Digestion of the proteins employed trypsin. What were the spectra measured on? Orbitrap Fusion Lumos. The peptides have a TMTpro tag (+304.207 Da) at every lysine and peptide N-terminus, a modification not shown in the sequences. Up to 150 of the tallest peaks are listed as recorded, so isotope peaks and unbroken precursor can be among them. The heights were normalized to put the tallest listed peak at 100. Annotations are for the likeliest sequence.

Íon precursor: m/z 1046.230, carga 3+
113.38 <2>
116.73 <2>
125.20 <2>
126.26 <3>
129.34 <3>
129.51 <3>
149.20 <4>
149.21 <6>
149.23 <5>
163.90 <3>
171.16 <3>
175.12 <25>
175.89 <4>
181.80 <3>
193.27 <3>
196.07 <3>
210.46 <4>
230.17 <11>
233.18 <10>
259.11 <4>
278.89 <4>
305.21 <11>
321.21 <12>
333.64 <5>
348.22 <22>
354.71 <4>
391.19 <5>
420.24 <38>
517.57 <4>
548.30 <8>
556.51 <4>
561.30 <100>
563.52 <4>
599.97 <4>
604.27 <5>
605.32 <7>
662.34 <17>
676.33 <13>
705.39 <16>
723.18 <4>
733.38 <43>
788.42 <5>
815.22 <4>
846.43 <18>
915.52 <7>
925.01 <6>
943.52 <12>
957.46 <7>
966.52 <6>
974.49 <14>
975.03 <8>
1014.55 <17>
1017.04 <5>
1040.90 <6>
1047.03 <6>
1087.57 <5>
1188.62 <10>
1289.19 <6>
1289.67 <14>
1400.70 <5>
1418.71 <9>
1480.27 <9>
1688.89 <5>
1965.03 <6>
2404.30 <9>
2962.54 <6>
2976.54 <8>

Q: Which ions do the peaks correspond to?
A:
ion	m/z
y1	175.12
whole tag	305.21
y3	391.19
b1	420.24
b2	548.30
y5	561.30
b3	605.32
b4	662.34
y6	676.33
a5	705.39
b5	733.38
y8	846.43
a7	915.52
b7	943.52
y9-NH3	957.46
b14-NH3 2+	966.52
y9	974.49
b14 2+	975.03
b8	1014.55
b15-NH3 2+	1017.04
y10	1087.57
y11	1188.62
y12	1289.67
y13-H2O	1400.70
y13	1418.71
y20	2404.30
b24	2962.54

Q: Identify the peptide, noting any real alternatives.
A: DQGGAPLAGTNKETTIQGLDGLSER (prob. 0.99)